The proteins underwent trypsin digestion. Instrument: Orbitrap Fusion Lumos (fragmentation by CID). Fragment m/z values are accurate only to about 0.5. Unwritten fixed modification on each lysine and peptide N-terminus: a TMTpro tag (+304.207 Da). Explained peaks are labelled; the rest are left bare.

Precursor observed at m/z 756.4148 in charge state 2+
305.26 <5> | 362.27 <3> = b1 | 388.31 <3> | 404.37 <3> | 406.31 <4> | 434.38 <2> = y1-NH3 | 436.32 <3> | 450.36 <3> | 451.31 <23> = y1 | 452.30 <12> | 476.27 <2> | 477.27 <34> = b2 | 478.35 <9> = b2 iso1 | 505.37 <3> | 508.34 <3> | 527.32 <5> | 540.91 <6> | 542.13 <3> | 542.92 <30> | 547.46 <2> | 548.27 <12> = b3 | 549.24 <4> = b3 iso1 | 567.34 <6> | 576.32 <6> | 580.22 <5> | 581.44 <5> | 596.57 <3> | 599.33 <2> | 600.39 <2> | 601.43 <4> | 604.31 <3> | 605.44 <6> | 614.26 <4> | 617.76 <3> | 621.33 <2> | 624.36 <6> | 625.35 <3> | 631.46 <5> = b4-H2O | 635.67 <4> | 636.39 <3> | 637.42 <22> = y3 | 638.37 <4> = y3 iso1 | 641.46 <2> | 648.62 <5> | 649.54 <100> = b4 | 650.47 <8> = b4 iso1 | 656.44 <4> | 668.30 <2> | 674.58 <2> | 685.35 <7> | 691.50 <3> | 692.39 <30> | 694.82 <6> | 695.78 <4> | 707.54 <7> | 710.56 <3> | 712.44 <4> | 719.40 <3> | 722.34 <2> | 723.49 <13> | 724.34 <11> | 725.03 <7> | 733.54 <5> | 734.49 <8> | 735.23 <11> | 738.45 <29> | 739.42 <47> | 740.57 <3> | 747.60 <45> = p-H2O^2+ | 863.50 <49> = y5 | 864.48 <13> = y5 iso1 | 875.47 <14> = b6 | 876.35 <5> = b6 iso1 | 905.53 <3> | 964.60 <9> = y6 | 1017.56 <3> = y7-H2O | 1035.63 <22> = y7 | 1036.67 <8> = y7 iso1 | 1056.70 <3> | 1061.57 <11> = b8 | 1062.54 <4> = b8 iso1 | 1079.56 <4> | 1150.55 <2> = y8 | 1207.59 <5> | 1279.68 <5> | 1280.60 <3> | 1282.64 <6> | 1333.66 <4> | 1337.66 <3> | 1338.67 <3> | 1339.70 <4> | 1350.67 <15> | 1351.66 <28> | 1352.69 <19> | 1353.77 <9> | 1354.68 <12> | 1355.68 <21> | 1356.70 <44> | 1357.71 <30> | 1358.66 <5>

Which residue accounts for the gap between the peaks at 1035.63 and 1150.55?
Gap of 114.92 observed, consistent with residue mass 115.03 for aspartate (D).

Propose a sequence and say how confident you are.
1) GDATPEGEK 99%

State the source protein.
Hypoxia up-regulated protein 1 (HYOU1, Q9Y4L1), residues 643 to 651.

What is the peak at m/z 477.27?
What appears at m/z 477.27 is b2, namely the first 2 residues (GD), charge 1+.